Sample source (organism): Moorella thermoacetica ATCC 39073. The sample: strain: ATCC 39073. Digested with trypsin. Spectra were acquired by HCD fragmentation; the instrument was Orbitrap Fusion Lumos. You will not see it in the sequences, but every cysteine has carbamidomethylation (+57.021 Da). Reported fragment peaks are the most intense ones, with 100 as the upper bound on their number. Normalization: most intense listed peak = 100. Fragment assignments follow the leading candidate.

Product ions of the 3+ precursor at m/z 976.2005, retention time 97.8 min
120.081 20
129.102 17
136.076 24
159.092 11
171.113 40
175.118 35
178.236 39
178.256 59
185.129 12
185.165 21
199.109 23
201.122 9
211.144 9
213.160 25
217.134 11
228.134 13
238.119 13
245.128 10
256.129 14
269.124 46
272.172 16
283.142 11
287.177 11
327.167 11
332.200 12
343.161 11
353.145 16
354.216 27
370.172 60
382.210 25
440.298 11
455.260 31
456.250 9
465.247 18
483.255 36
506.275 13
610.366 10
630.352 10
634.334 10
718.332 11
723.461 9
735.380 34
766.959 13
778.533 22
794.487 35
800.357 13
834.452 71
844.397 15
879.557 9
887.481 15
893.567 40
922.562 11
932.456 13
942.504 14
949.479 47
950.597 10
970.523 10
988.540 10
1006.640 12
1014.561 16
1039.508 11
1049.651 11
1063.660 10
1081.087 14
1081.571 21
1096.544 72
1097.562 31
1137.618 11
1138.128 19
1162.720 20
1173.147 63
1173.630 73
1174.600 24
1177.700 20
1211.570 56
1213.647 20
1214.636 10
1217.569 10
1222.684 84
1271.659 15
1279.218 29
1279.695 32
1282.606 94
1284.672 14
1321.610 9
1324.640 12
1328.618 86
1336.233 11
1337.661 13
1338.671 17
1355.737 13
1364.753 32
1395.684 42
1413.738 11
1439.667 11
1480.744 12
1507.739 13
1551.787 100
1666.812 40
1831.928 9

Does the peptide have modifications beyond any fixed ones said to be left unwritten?
None to report.

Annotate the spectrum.
y1 = 175.118, y4 = 506.275, y5 = 634.334, y6 = 735.380, y7 = 834.452, y8 = 949.479, y9 = 1096.544, y10 = 1211.570, y11 = 1282.606, y12 = 1395.684, y14 = 1551.787, y15 = 1666.812, y19++ = 1081.087, y20++ = 1137.618, y21++ = 1173.147, y22++ = 1222.684, y23++ = 1279.218, y24++ = 1336.233, y25++ = 1364.753, b2 = 199.109, b3 = 256.129, b4 = 370.172, b5 = 483.255, b9 = 922.562, y4-NH3++ = 245.128, y8-NH3 = 932.456, y22-H2O++ = 1213.647, y25-H2O++ = 1355.737, b3-H2O = 238.119, b4-NH3 = 353.145, b5-H2O = 465.247, b22-H2O++ = 1138.128, a2 = 171.113, a3 = 228.134, a5 = 455.260, p-NH3+++ = 970.523, internal AI = 185.129, internal IV-CO = 185.165, internal VT = 201.122, internal PL = 211.144, internal IV = 213.160, internal PGN = 269.124, internal PGNI = 382.210, internal VAIR = 440.298, imm. F = 120.081

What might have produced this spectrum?
TPGNIVAIRPLKDGVIADFDVTQSMLR
Confidence: 0.99

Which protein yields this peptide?
Cell shape-determining protein MreB (mreB, Q2RL22), residues 56 to 82; the same sequence is also encoded elsewhere (other genes: 2).

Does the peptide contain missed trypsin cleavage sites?
Cleavage did not occur after K12; the total is 1.

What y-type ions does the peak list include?
y1, y4, y5, y6, y7, y8, y9, y10, y11, y12, y14, y15, y19, y20, y21, y22, y23, y24 and y25.

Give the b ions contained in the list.
b2, b3, b4, b5 and b9.